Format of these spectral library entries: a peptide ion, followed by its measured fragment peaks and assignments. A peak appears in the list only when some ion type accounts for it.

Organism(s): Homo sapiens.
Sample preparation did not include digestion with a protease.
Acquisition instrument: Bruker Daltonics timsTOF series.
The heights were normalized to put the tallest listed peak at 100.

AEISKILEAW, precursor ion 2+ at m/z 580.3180
959.554	100 "y8"
846.472	92 "y7"
642.379	81 "b6"
755.462	72 "b7"
955.534	70 "b9"
884.501	40 "b8"
759.436	26 "y6"
624.353	23 "b6-H2O"
856.500	16 "a8"
276.131	15 "y2"
737.448	13 "b7-H2O"
442.296	12 "int. ISKI"
518.252	11 "y4"
401.196	9 "b4"
Est. probability: 0.99

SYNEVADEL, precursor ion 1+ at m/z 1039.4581
494.190	100 "b4"
593.244	64 "b5"
546.262	51 "y5"
343.154	39 "int. NEV"
565.256	35 "a5"
890.331	29 "b8-H2O"
476.168	26 "b4-H2O"
576.230	24 "b5-NH3"
646.290	22 "b6-H2O"
664.284	22 "b6"
908.353	22 "b8"
506.217	19 "int. YNEV"
779.316	18 "b7"
365.154	17 "b3"
477.152	14 "b4-NH3"
466.189	14 "a4"
575.228	14 "b5-H2O"
414.196	11 "int. NEVA"
647.262	10 "b6-NH3"
762.282	9 "b7-NH3"
Est. probability: 0.99

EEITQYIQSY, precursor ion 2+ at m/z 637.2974
764.339	100 "b6"
746.332	82 "b6-H2O"
583.267	73 "b5-H2O"
877.429	59 "b7"
601.273	55 "b5"
379.156	53 "y3-H2O"
655.302	28 "y5-H2O"
506.252	25 "int. ITQY"
849.422	25 "a7"
269.106	19 "y2"
860.388	18 "b7-NH3"
455.210	17 "b4-H2O"
405.210	17 "int. QYI"
372.172	17 "b3"
1005.491	16 "b8"
492.252	15 "y4-H2O"
801.364	14 "y6"
656.291	14 "y5-NH3"
393.176	13 "int. TQY"
673.313	13 "y5"
736.346	11 "a6"
Est. probability: 0.99